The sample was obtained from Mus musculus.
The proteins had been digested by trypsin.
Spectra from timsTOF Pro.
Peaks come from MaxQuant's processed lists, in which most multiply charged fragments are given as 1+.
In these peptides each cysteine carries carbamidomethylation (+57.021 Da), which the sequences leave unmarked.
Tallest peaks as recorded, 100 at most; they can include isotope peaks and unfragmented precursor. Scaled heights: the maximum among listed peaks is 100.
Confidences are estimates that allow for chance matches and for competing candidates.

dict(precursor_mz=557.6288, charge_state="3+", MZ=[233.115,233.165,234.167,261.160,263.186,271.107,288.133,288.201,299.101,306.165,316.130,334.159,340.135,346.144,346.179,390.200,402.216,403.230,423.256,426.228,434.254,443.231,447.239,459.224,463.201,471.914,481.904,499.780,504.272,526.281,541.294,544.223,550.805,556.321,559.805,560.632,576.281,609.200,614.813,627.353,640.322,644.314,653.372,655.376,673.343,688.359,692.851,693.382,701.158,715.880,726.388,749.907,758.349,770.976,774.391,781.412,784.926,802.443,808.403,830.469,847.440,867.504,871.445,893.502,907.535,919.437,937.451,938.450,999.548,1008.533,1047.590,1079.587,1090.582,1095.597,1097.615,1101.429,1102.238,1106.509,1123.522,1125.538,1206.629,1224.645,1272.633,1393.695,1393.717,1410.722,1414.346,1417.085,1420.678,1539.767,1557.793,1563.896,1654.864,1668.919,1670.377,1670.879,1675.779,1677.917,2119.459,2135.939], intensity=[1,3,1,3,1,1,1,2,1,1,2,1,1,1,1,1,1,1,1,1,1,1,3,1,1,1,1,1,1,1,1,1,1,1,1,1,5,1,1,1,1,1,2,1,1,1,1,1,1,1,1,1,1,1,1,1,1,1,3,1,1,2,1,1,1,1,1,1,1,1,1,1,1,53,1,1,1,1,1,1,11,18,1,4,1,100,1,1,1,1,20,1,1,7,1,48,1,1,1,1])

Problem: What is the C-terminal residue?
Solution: The residue is arginine (R).

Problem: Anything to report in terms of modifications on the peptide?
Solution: Yes, it bears hydroxyisobutyrylation on K7.

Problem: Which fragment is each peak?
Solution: 288.201 = y2 +IR; 403.230 = y3 +D; 653.372 = y5 +IH; 867.504 = y6 +K[hydroxyisobutyryl]; 434.254 = y6 2+; 499.780 = y7 2+ +M; 1095.597 = y8 +P; 1224.645 = y9 +E; 1410.722 = y10 +W; 1557.793 = y11 +F; 261.160 = b2 +LF; 447.239 = b3 +W; 576.281 = b4 +E; 1206.629 = y9-H2O; 1393.695 = y10-NH3; 1539.767 = y11-H2O; 233.165 = a2; 1670.879 = p; 288.133 = int WE-CO; 316.130 = int WE; 346.179 = int MK[hydroxyisobutyryl]; 443.231 = int PMK[hydroxyisobutyryl]; 463.201 = int FWE; 544.223 = int WEPM; 556.321 = int PMK[hydroxyisobutyryl]I; 808.403 = int PMK[hydroxyisobutyryl]IHD

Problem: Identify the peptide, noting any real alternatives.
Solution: LFWEPMK[hydroxyisobutyryl]IHDIR
Posterior probability: 90%

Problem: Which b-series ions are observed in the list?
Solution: b2, b3 and b4.

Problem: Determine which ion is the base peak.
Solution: What appears at m/z 1410.722 is y10, namely the last 10 residues (WEPMKIHDIR), charge 1+.

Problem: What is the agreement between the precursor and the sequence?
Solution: The theoretical m/z is 557.6290, which gives an error of -0.3 ppm.

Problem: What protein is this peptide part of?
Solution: Glutathione peroxidase 3 (Gpx3, P46412), residues 169 to 180.